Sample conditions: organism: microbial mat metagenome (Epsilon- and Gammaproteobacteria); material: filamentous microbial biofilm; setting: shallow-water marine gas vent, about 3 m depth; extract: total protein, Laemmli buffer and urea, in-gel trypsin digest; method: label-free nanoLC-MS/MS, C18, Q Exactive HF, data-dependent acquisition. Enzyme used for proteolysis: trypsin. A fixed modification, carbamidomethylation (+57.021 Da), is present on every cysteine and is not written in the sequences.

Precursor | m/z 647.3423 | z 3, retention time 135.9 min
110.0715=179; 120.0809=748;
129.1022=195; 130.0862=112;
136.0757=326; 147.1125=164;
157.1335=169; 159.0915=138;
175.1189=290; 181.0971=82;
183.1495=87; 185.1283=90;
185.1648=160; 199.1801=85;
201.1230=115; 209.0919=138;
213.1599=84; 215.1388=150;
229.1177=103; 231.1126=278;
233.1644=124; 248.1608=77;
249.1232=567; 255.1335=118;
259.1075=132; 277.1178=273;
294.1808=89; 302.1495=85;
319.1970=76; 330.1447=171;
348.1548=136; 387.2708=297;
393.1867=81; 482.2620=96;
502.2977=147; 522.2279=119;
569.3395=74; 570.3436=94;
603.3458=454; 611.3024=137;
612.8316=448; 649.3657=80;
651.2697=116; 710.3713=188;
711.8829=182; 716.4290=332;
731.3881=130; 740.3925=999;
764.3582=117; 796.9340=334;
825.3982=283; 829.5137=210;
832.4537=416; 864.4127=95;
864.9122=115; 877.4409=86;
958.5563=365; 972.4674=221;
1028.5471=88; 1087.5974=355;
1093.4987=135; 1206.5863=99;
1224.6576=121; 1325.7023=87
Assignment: EFALGPTHEEIITDLVR
Match confidence: 0.99
Calculated mass: 1939.0051 Da
Error: -0.0 ppm
Share of listed intensity explained: 68%
Measured neutral mass: 1939.005 Da
Order not fixed by the main ion series: E1-F2, L15-V16
Ion assignments: immonium H = 110.0715, immonium F = 120.0809, internal AL-CO = 157.1335, y1 = 175.1189, internal AL = 185.1283, internal LV-CO = 185.1648, internal DL-CO = 201.1230, internal LV = 213.1599, internal IT = 215.1388, internal DL = 229.1177, a2 = 249.1232, b2-H2O = 259.1075, b2 = 277.1178, b3-H2O = 330.1447, b3 = 348.1548, y3 = 387.2708, internal GPTH = 393.1867, y4 = 502.2977, y5 = 603.3458, y10²⁺ = 612.8316, y12²⁺ = 711.8829, y6 = 716.4290, y13-H2O²⁺ = 731.3881, y13²⁺ = 740.3925, y14²⁺ = 796.9340, y7 = 829.5137, y15²⁺ = 832.4537, y8 = 958.5563, y9 = 1087.5974, b10-H2O = 1093.4987, b11-H2O = 1206.5863, y10 = 1224.6576, y11 = 1325.7023